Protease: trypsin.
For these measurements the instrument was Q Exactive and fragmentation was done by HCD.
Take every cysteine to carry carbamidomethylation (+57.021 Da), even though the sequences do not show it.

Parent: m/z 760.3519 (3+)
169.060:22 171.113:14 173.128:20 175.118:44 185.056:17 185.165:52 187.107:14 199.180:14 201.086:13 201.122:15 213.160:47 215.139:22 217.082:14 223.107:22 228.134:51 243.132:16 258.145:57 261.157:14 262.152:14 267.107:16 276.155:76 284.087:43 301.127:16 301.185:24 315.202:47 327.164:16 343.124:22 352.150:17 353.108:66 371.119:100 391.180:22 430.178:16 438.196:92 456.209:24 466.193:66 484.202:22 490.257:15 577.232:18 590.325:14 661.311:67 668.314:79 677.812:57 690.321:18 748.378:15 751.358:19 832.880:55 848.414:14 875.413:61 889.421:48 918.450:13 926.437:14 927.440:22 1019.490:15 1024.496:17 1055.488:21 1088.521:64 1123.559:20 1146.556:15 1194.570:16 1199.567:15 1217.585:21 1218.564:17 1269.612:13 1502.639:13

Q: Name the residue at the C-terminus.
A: Residue: lysine (K).

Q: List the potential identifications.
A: EGDSILFYHEGGVDVGNVDEK
Conf.: 99%
Not ruled out: nothing close

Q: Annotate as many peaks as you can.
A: 169.06 -> b2-H2O | 258.15 -> y2-H2O | 276.16 -> y2 | 284.09 -> b3-H2O | 371.12 -> b4-H2O | 391.18 -> y3 | 484.20 -> b5-H2O | 490.26 -> y4 | 661.31 -> y6 | 677.81 -> y13^2 | 832.88 -> y15^2 | 875.41 -> y8 | 889.42 -> y16^2 | 1088.52 -> y11 | 1199.57 -> y12-H2O | 1217.59 -> y12

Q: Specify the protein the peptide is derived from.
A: ATP-citrate synthase (TRIADDRAFT_22398, B3RQH9, Trichoplax adhaerens), residues 126 to 146.

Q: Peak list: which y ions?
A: y2, y3, y4, y6, y8, y11, y12, y13, y15 and y16.

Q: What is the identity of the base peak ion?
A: The ion at m/z 371.119 is b4-H2O, corresponding to the first 4 residues (EGDS), charge 1+ after loss of water.